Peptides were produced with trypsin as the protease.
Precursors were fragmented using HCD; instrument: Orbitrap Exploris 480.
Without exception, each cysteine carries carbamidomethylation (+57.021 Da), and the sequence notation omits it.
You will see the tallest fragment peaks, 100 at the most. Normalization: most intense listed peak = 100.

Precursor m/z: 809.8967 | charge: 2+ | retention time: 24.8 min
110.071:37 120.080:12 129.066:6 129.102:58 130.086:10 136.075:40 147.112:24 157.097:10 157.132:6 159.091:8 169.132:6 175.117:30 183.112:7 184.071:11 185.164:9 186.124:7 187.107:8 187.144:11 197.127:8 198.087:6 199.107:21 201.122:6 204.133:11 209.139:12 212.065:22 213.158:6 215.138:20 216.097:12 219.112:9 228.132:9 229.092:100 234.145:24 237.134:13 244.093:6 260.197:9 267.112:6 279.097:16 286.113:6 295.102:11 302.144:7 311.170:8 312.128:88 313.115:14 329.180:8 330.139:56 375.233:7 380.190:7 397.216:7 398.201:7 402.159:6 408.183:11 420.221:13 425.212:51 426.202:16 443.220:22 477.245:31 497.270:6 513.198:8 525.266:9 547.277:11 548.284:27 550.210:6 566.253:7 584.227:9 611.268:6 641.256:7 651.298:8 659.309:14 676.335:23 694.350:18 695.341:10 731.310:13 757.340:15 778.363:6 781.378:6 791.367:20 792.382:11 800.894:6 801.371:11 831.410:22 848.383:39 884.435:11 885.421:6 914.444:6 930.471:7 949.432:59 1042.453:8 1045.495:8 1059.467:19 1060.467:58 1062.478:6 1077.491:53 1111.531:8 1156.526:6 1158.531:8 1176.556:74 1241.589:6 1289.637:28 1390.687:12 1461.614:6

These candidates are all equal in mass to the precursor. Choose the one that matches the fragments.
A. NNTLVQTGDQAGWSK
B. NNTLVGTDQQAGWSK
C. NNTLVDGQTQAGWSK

Candidate A, NNTLVQTGDQAGWSK. Counting the matched b and y ions gives 16 for A, 13 for B and 13 for C.

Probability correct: 99%
Peak identities:
int AG 129.066
y1-H2O 129.102
y1-NH3 130.086
y1 147.112
immonium W 159.091
int LV-CO 185.164
int TL-CO 187.144
int TL-H2O 197.127
int NT-H2O 198.087
b2-NH3 212.065
int LV 213.158
int TL 215.138
int NT 216.097
int VQ 228.132
b2 229.092
y2 234.145
int DQ 244.093
a3 302.144
int NTL-H2O 311.170
b3-H2O 312.128
b3-NH3 313.115
int NTL 329.180
b3 330.139
int QTGD 402.159
y3 420.221
b4-H2O 425.212
b4-NH3 426.202
b4 443.220
y4 477.245
b5-NH3 525.266
y5 548.284
y6-NH3 659.309
y6 676.335
y7 791.367
p-H2O^2 800.894
p-NH3^2 801.371
y8 848.383
y9 949.432
y10-H2O 1059.467
y10-NH3 1060.467
y10 1077.491
y11-H2O 1158.531
y11 1176.556
y12 1289.637
y13 1390.687